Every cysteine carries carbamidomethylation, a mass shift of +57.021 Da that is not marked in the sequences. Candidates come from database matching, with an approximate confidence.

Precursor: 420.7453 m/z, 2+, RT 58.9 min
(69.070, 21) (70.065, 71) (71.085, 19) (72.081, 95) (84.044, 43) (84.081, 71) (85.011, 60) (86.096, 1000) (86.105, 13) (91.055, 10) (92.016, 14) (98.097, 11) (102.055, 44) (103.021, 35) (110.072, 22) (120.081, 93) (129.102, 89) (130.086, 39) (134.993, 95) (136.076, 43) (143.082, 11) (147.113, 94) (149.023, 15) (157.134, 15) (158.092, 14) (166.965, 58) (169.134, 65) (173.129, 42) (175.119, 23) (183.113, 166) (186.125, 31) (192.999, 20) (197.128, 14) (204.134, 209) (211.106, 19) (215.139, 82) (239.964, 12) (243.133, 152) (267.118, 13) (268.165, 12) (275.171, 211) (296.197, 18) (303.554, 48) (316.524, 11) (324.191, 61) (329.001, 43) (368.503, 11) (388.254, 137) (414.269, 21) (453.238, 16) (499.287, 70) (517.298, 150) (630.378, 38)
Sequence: [Gln->pyro-Glu]-QVIELAGK (99%)
Calculated mass: 839.4753 Da | Precursor mass error: +0.9 ppm | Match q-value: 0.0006 | Protein match: Periostin (POSTN, Q15063) | Precursor neutral mass: 839.476 Da
Ion assignments: {"86.096": "imm L/I", "275.171": "y3", "204.134": "y2", "183.113": "a2", "243.133": "int. IE", "517.298": "y5", "388.254": "y4", "72.081": "imm V", "147.113": "y1", "129.102": "y1-H2O", "215.139": "int. IE-CO", "84.081": "imm K-NH3", "499.287": "y5-H2O", "324.191": "b3", "102.055": "imm E", "84.044": "a1", "130.086": "y1-NH3", "630.378": "y6", "186.125": "y2-H2O", "211.106": "b2", "296.197": "a3", "453.238": "b4"}

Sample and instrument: Origin (species): Homo sapiens. Experimental condition: material: aortic valve leaflet; extract: 4 M guanidine hydrochloride extract (core matrisome), deglycosylated. Proteolysis was carried out with trypsin. Instrument: Q Exactive HF; fragmentation: HCD.